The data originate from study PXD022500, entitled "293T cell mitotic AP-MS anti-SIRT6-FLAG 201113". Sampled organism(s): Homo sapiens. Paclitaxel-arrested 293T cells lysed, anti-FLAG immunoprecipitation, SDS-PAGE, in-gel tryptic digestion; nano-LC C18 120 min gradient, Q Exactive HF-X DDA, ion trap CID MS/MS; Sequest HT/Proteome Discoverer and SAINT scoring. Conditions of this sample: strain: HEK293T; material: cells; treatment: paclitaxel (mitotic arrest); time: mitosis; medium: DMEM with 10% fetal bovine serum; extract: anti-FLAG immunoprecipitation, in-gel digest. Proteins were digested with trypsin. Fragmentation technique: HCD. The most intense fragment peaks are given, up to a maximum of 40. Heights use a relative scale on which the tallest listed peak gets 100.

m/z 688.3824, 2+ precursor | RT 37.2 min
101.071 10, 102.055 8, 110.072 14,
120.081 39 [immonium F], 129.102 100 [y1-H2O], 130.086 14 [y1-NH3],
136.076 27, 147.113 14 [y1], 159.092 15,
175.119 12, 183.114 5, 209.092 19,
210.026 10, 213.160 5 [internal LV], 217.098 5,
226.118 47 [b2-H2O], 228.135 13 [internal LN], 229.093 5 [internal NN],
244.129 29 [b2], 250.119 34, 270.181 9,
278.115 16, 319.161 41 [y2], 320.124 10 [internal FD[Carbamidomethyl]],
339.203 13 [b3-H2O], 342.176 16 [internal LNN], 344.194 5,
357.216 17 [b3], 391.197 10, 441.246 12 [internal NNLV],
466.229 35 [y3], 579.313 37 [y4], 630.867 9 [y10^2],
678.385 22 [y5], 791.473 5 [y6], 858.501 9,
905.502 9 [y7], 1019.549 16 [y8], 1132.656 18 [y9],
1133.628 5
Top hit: DKLNNLVLFD[Carbamidomethyl]K (confidence 0.90)
PTMs: carbamidomethylation on D10 | Molecular formula: C62H102N16O19 | Monoisotopic mass: 1374.7507 Da | Precursor mass error: -0.3 ppm | Share of listed intensity explained: 71% | Bonds covered: 10 of 10 | Protein match: Small ribosomal subunit protein eS25 (RPS25, P62851) | Protein positions: 42-52 | Organism: Homo sapiens | Neutral mass: 1374.750 Da | Order taken from the database: none